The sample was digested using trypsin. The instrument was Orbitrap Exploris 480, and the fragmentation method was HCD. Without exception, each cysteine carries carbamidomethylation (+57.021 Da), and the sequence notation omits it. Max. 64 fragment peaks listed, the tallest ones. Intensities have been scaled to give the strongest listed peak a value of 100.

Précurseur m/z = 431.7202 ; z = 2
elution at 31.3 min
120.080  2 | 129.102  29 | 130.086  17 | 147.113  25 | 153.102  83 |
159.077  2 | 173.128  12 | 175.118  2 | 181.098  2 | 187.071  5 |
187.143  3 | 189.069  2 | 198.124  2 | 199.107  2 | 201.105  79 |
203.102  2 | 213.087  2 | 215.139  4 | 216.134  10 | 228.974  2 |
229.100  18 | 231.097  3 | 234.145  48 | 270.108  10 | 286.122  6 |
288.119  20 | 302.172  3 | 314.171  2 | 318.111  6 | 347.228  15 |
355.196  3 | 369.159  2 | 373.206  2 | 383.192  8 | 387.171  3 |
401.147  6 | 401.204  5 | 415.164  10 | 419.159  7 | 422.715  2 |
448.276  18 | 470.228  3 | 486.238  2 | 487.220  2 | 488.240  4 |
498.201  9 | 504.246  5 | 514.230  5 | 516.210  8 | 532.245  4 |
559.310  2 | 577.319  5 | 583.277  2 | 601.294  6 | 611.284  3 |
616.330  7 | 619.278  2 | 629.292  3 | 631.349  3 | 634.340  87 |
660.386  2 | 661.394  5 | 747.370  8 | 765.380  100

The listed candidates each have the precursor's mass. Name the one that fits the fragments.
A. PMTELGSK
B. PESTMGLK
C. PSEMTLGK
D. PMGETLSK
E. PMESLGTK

Best fit: D

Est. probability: 99%
Explained peaks: y_1-H2O = 129.102; y_1-NH3 = 130.086; y_1 = 147.113; int GE-CO = 159.077; int GE = 187.071; int TL-CO = 187.143; int MG = 189.069; a_2 = 201.105; int ET-CO = 203.102; int ET-H2O = 213.087; int TL = 215.139; y_2-H2O = 216.134; b_2 = 229.100; int ET = 231.097; y_2 = 234.145; int GET-H2O = 270.108; b_3 = 286.122; int GET = 288.119; int TLS = 302.172; int MGE = 318.111; y_3 = 347.228; y_7(2+) = 383.192; a_4 = 387.171; int GETL = 401.204; b_4 = 415.164; int MGET = 419.159; precursor-H2O(2+) = 422.715; y_4 = 448.276; b_5-H2O = 498.201; b_5 = 516.210; y_5-H2O = 559.310; y_5 = 577.319; b_6-H2O = 611.284; y_6-H2O = 616.330; b_6 = 629.292; y_6 = 634.340; y_7-H2O = 747.370; y_7 = 765.380